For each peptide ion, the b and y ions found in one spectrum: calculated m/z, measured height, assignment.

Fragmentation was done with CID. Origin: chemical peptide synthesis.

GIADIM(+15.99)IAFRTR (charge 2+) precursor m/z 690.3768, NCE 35
512.292 | 1000 (y8^2); 605.324 | 995 (y10^2); 948.486 | 816 (b9); 801.417 | 436 (b8);
432.268 | 413 (y3); 661.866 | 400 (y11^2); 650.373 | 261 (y5); 579.336 | 207 (y4);
910.493 | 182 (y7); 763.457 | 171 (y6); 603.321 | 146 (b11^2); 569.805 | 128 (y9^2);
1205.635 | 126 (b11); 552.797 | 112 (b10^2); 617.296 | 111 (b6); 357.177 | 102 (b4);
470.261 | 102 (b5); 1104.587 | 100 (b10); 276.167 | 98 (y2); 1023.577 | 79 (y8);
382.232 | 42 (y6^2); 242.150 | 30 (b3); 1138.604 | 30 (y9); 1209.641 | 29 (y10);
730.380 | 25 (b7)

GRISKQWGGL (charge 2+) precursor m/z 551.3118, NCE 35
542.341 | 1000 (b5); 670.399 | 411 (b6); 414.246 | 280 (b4); 428.743 | 262 (b7^2);
485.764 | 249 (b9^2); 432.224 | 202 (y4); 457.254 | 187 (b8^2); 856.479 | 79 (b7);
327.214 | 78 (b3); 888.494 | 75 (y8); 214.130 | 67 (b2); 775.410 | 54 (y7);
688.378 | 40 (y6); 522.801 | 36 (y9^2); 560.283 | 31 (y5); 913.500 | 27 (b8);
271.674 | 23 (b5^2); 335.703 | 23 (b6^2); 246.145 | 21 (y3); 189.123 | 21 (y2);
970.522 | 16 (b9); 444.751 | 15 (y8^2)

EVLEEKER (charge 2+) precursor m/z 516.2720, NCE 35
402.217 | 1000 (y6^2); 803.426 | 510 (y6); 561.299 | 480 (y4); 690.342 | 432 (y5);
451.751 | 269 (y7^2); 432.257 | 248 (y3); 857.425 | 203 (b7); 175.119 | 178 (y1);
229.118 | 133 (b2); 304.162 | 111 (y2); 471.245 | 83 (b4); 600.288 | 63 (b5);
345.674 | 62 (y5^2); 342.202 | 46 (b3); 281.153 | 24 (y4^2); 728.383 | 23 (b6);
429.216 | 20 (b7^2); 902.494 | 16 (y7)

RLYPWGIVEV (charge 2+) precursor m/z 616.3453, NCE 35
557.806 | 1000 (b9^2); 886.493 | 527 (b7); 985.562 | 356 (b8); 493.285 | 342 (b8^2);
346.197 | 178 (y3); 433.256 | 166 (b3); 799.435 | 142 (y7); 247.129 | 89 (y2);
516.303 | 66 (y5); 716.388 | 62 (b5); 1114.604 | 59 (b9); 443.750 | 54 (b7^2);
962.498 | 25 (y8); 773.409 | 22 (b6); 459.281 | 20 (y4); 702.382 | 12 (y6);
387.208 | 9 (b6^2); 270.192 | 5 (b2)

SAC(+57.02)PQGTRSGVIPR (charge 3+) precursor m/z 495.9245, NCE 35
584.333 | 1000 (y11^2); 443.267 | 968 (y8^2); 664.349 | 579 (y12^2); 319.107 | 127 (b3);
471.778 | 77 (y9^2); 159.076 | 27 (b2); 484.324 | 27 (y4); 429.698 | 24 (b8^2);
628.378 | 23 (y6); 535.807 | 21 (y10^2); 551.259 | 14 (b11^2); 385.256 | 14 (y3);
473.214 | 13 (b9^2); 392.743 | 12 (y7^2); 544.218 | 9 (b5); 541.346 | 7 (y5);
656.327 | 7 (b13^2); 601.240 | 7 (b6); 699.867 | 6 (y13^2); 272.172 | 6 (y2);
416.160 | 4 (b4); 702.288 | 3 (b7); 175.119 | 3 (y1); 607.801 | 2 (b12^2);
271.176 | 1 (y5^2); 501.725 | 1 (b10^2); 858.389 | 1 (b8); 784.479 | 1 (y7)

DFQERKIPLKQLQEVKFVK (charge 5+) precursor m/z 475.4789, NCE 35
628.362 | 1000 (b10^2); 459.246 | 783 (b7^2); 559.832 | 641 (y9^2); 728.948 | 541 (y12^2);
393.250 | 535 (y3); 564.314 | 517 (b9^2); 520.204 | 513 (b4); 521.345 | 392 (y4);
495.803 | 282 (y8^2); 542.310 | 274 (b13^3); 804.400 | 263 (b6); 623.880 | 262 (y10^2);
373.557 | 235 (y9^3); 419.243 | 203 (b10^3); 749.456 | 198 (y6); 263.103 | 180 (b2);
680.422 | 162 (y11^2); 661.742 | 162 (y16^3); 812.962 | 160 (b13^2); 620.413 | 158 (y5);
507.772 | 158 (b8^2); 461.930 | 137 (b11^3); 917.484 | 119 (b7); 375.231 | 115 (y6^2);
618.348 | 101 (b15^3); 618.728 | 101 (y15^3); 416.255 | 94 (y10^3); 499.624 | 94 (b12^3);
877.483 | 89 (b14^2); 877.514 | 89 (y7); 692.391 | 88 (b11^2); 147.113 | 85 (y1);
197.128 | 80 (y3^2); 927.588 | 77 (y15^2); 704.428 | 73 (y17^3); 748.933 | 70 (b12^2);
661.046 | 69 (b16^3); 376.545 | 68 (b9^3); 676.305 | 64 (b5); 391.161 | 60 (b3);
246.181 | 56 (y2); 927.018 | 51 (b15^2); 261.176 | 48 (y4^2); 293.176 | 38 (y7^3);
785.490 | 31 (y13^2); 306.500 | 16 (b7^3); 990.598 | 15 (y8); 753.451 | 14 (y18^3);
1127.621 | 10 (b9); 849.537 | 10 (y14^2); 1118.657 | 10 (y9); 207.476 | 9 (y5^3);
1064.599 | 7 (b17^2); 174.453 | 4 (y4^3); 1129.673 | 4 (y18^2); 250.490 | 3 (y6^3);
1014.537 | 3 (b8); 1246.752 | 1 (y10)

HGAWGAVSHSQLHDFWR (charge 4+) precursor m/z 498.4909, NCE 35
656.813 | 1000 (y10^2); 580.263 | 569 (b6); 613.297 | 431 (y9^2); 438.211 | 422 (y10^3);
623.294 | 363 (y4); 618.633 | 276 (y16^3); 706.347 | 267 (y11^2); 471.234 | 243 (y11^3);
544.767 | 238 (y8^2); 616.302 | 226 (b12^2); 509.226 | 208 (b5); 409.200 | 191 (y9^3);
456.890 | 189 (b13^3); 508.267 | 154 (y3); 679.331 | 153 (b7); 380.680 | 130 (y5^2);
575.946 | 95 (y14^3); 559.760 | 82 (b11^2); 452.204 | 82 (b4); 452.215 | 82 (b9^2);
770.376 | 80 (y13^2); 760.353 | 73 (y5); 599.625 | 63 (y15^3); 383.685 | 59 (b8^2);
195.088 | 52 (b2); 741.865 | 51 (y12^2); 742.345 | 51 (b14^2); 766.363 | 51 (b8);
513.920 | 46 (y13^3); 290.635 | 39 (b6^2); 361.198 | 38 (y2); 1088.527 | 33 (y8);
1001.495 | 26 (y7); 873.437 | 24 (y6); 606.282 | 20 (b16^3); 266.125 | 17 (b3);
175.119 | 15 (y1); 340.169 | 13 (b7^2); 255.116 | 11 (b5^2); 684.831 | 11 (b13^2);
254.122 | 10 (y5^3); 254.637 | 10 (y3^2); 437.222 | 10 (y6^2); 226.606 | 10 (b4^2);
815.879 | 9 (b15^2); 301.812 | 9 (b9^3); 411.204 | 6 (b12^3); 908.919 | 6 (b16^2);
312.150 | 5 (y4^2); 334.503 | 4 (y7^3); 181.103 | 3 (y2^2); 1231.597 | 2 (b12);
990.454 | 1 (b10); 1312.618 | 1 (y10); 927.445 | 1 (y16^2)